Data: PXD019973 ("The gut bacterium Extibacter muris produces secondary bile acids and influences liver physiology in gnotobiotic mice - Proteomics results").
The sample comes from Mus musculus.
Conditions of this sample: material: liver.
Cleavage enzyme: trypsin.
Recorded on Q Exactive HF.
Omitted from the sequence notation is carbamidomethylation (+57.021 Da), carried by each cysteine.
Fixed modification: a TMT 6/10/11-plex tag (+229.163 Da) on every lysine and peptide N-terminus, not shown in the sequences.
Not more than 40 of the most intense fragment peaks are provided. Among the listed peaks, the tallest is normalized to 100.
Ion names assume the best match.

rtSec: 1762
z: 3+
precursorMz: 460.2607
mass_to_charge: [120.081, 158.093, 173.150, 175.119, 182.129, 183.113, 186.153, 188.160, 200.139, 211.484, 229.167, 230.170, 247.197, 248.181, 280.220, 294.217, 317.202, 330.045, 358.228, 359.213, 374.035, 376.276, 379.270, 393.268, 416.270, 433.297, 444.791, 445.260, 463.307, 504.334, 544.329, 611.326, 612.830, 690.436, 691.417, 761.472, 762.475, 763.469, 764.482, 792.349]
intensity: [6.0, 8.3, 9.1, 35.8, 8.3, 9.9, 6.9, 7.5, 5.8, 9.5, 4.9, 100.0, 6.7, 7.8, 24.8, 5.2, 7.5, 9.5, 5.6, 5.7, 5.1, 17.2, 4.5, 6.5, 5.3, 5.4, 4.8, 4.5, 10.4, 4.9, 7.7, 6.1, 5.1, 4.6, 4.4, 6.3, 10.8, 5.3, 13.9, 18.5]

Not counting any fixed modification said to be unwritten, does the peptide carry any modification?
The answer is no.

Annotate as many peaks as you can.
y1-NH3	158.093
y1	175.119
intact tag	230.170
b1²⁺	294.217
b3²⁺	393.268
y6	792.349

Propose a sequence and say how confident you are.
KPTMCQR [90%]